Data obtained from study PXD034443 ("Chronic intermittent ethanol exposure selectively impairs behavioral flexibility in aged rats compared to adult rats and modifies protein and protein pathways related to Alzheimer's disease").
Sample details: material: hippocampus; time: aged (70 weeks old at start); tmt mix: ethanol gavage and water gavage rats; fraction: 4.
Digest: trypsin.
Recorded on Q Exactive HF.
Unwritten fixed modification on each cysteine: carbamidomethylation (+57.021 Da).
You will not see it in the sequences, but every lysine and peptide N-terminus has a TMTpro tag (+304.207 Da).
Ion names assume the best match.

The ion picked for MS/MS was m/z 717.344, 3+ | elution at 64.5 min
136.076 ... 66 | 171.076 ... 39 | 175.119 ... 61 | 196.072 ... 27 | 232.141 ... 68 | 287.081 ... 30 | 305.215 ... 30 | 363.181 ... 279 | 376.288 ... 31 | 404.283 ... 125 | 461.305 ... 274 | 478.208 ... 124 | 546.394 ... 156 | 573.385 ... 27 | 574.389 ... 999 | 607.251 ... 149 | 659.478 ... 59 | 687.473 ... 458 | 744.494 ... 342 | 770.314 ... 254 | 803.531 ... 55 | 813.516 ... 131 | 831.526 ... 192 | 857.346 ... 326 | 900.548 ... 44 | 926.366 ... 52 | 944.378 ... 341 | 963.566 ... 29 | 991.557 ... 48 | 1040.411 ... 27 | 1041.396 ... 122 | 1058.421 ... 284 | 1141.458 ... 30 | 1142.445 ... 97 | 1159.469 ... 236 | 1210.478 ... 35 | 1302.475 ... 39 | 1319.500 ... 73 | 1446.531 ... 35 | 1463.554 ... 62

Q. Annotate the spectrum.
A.
175.12	y1
232.14	y2
363.18	y3
478.21	y4
607.25	y5
770.31	y6
857.35	y7
944.38	y8
1058.42	y9
1159.47	y10
1319.50	y11
1463.55	y13
404.28	b1
461.31	b2
574.39	b3
687.47	b4
744.49	b5
831.53	b6
991.56	b7
926.37	y8-18
1040.41	y9-18
1041.40	y9-17
1141.46	y10-18
1142.45	y10-17
1302.48	y11-17
1446.53	y13-17
813.52	b6-18
376.29	a1
546.39	a3
659.48	a4
803.53	a6
963.57	a7
136.08	Imm-Y
305.22	whole tag

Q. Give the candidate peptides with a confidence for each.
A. VGLIGSCTNSSYEDMGR
Estimated confidence: firm

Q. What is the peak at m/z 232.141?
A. m/z 232.141, ion y2, the last 2 residues (GR), charge 1+.

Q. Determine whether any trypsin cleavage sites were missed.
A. No.

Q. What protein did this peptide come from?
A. Aconitate hydratase, mitochondrial (Aco2, Q9ER34), residues 379 to 395.